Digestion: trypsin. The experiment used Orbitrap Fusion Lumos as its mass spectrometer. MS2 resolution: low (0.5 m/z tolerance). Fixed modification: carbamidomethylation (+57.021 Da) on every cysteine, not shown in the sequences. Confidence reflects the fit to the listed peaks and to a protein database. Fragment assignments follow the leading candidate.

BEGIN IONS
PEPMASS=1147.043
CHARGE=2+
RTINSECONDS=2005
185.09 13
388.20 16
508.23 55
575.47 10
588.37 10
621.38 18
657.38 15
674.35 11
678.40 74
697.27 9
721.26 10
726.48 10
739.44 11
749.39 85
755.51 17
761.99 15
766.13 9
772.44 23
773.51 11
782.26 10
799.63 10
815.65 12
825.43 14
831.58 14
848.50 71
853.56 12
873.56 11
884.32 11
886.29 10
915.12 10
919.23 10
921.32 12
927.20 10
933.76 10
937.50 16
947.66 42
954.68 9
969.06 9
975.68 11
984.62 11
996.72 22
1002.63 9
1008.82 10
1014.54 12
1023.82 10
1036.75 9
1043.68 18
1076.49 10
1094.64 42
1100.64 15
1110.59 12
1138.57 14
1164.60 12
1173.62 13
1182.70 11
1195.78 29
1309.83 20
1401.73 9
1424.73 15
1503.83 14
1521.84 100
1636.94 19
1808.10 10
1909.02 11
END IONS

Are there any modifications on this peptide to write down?
No modification to report.

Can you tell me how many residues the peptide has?
It has 23 residues.

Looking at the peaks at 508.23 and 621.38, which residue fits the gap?
For a gap of 113.15, the match is leucine or isoleucine (L/I), with residue mass 113.08.

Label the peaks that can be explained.
y5 at 508.23; y6 +I at 621.38; y7 +G at 678.40; y8 +A at 749.39; y9 +V at 848.50; y10 +V at 947.66; y11 +F at 1094.64; y12 +T at 1195.78; y13 +N at 1309.83; y14 +D at 1424.73; y15 +P at 1521.84; y16 +D at 1636.94; y19 +TGN at 1909.02; b2 +AL at 185.09; b7 at 657.38; b8 +D at 772.44; b10 +PD at 984.62; y15-H2O at 1503.83; b8-NH3 at 755.51; b8 M+1 at 773.51

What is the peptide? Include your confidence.
1. ALAETGNDPDNTFVVAGIGCSGK - confident, 99%

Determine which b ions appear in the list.
b2, b7, b8 and b10.

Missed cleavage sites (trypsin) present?
No missed sites.